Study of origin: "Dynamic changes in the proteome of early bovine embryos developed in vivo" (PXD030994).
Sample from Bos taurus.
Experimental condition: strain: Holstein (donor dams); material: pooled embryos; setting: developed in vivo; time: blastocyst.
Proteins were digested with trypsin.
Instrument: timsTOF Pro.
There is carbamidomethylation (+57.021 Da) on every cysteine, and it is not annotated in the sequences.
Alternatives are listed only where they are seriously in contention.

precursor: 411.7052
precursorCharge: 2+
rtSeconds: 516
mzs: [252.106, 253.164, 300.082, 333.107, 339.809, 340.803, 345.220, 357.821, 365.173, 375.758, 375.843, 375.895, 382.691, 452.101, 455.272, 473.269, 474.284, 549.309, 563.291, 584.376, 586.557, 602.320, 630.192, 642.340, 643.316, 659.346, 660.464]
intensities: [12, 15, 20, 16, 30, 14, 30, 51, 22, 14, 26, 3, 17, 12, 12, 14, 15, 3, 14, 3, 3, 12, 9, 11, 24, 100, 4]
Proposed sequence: YGEQGLR (95%)
Mods: none | Calculated mass: 821.4032 Da | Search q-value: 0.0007 | Measured neutral mass: 821.396 Da
Peak labels: y6 at 659.346 | y3 at 345.220 | y5 at 602.320 | y4-H2O at 455.272